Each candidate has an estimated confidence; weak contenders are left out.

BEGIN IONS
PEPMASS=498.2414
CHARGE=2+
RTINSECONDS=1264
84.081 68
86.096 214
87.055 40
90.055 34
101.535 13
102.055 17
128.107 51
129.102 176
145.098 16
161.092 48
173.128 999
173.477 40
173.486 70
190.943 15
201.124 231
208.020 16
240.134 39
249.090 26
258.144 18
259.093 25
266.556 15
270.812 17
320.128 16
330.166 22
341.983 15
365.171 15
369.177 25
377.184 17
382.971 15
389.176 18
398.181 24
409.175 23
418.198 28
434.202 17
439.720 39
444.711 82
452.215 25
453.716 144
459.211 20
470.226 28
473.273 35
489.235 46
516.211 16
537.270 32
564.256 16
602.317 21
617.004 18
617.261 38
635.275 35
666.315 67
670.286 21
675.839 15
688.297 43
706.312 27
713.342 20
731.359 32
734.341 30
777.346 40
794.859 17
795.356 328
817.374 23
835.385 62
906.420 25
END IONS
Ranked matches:
#1 SIEEKM(ox)TAA (prob. 99%)
Modified residues: oxidation on M6; Mass error: +4.1 ppm; Share of listed intensity explained: 76%; Backbone bonds with an ion: 7 of 8; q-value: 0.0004; From protein: E3 ubiquitin-protein ligase RNF216 (RNF216, Q9NWF9); Species: Homo sapiens; Measured neutral mass: 994.468 Da; Residues whose order the peaks leave open: S1-I2
Fragment annotation:
m/z 84.081: immonium K-17
m/z 86.096: immonium L/I
m/z 90.055: y1
m/z 102.055: immonium E
m/z 161.092: y2
m/z 173.128: a2
m/z 201.124: b2
m/z 240.134: EK-18 internal
m/z 249.090: M(ox)T internal
m/z 258.144: EK internal
m/z 259.093: EE internal
m/z 320.128: M(ox)TA internal
m/z 330.166: b3
m/z 377.184: KM(ox)T internal
m/z 389.176: y7-18^2
m/z 398.181: y7^2
m/z 409.175: y4
m/z 418.198: b7^2
m/z 444.711: b8-18^2
m/z 453.716: b8^2
m/z 459.211: b4
m/z 473.273: y5-64
m/z 489.235: precursor-18^2
m/z 537.270: y5
m/z 602.317: y6-64
m/z 666.315: y6
m/z 731.359: y7-64
m/z 734.341: b6
m/z 777.346: y7-18
m/z 795.356: y7
m/z 817.374: b7-18
m/z 835.385: b7
m/z 906.420: b8

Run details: This sample is of Homo sapiens origin. Sample details: run type: fraction series; strain: SK-N-MC expressing HLA-A*02:01; material: cells; health: Ewing sarcoma; treatment: interferon gamma; dose: 100 IU/mL; time: 24 h; extract: HLA class I peptides (bb7.2 immunoprecipitation); fraction: 2. Peptides analyzed as is, no protease digest. The instrument in this experiment was Orbitrap Fusion; ions were fragmented by HCD.